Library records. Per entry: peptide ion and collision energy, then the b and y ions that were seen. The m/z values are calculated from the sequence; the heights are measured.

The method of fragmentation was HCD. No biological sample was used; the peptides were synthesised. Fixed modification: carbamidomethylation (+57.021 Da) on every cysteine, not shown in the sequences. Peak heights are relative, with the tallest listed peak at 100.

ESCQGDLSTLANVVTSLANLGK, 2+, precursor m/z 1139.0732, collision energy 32
147.113	14	y(1)
204.134	42	y(2)
317.218	38	y(3)
431.261	49	y(4)
502.298	72	y(5)
615.382	35	y(6)
677.220	9	b(6)
702.414	52	y(7)
803.462	100	y(8)
902.531	72	y(9)
1001.599	28	y(10)
1115.642	58	y(11)

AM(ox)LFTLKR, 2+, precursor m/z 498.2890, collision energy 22
175.119	17	y(1)
219.080	59	b(2)
303.214	7	y(2)
332.164	32	b(3)
389.253	18	y(6)^2
416.298	9	y(3)
462.770	31	y(7)^2
479.232	5	b(4)
517.346	34	y(4)
580.280	4	b(5)
664.414	60	y(5)
693.364	5	b(6)
777.498	100	y(6)

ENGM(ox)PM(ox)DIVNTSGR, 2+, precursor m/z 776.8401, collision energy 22
232.140	6	y(2)
244.093	3	b(2)
301.114	5	b(3)
319.172	8	y(3)
420.220	8	y(4)
448.150	27	b(4)
534.263	29	y(5)
553.269	49	y(10)^2
626.787	6	y(11)^2
633.331	25	y(6)
655.297	12	y(12)^2
712.319	4	y(13)^2
746.416	10	y(7)
861.442	12	y(8)
1019.417	8	b(9)
1105.531	100	y(10)
1133.460	4	b(10)

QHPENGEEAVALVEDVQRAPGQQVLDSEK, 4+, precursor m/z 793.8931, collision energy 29
147.113	2	y(1)
363.187	6	y(3)
461.188	4	b(8)^2
478.214	3	y(4)
496.707	15	b(9)^2
546.241	14	b(10)^2
550.783	4	y(10)^2
581.760	18	b(11)^2
591.298	4	y(5)
633.325	1	y(17)^3
638.302	7	b(12)^2
664.352	4	y(12)^2
687.836	1	b(13)^2
690.367	2	y(6)
728.381	8	y(13)^2
777.915	9	y(14)^2
794.415	100	y(22)^3
818.425	3	y(7)
835.429	17	y(15)^2
899.950	44	y(16)^2
946.484	1	y(8)
949.484	32	y(17)^2
992.407	15	b(9)
1001.485	2	b(18)^2
1003.505	2	y(9)
1006.026	17	y(18)^2
1037.003	2	b(19)^2
1041.545	15	y(19)^2
1091.079	2	y(20)^2
1091.475	5	b(10)
1100.558	7	y(10)
1162.512	9	b(11)
1275.596	3	b(12)

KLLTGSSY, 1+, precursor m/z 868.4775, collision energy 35
182.081	29	y(1)
242.186	29	b(2)
269.113	64	y(2)
355.270	100	b(3)
356.145	20	y(3)
413.167	14	y(4)
456.318	52	b(4)
513.340	33	b(5)
514.214	46	y(5)
600.372	47	b(6)
627.298	33	y(6)
687.404	31	b(7)
740.383	7	y(7)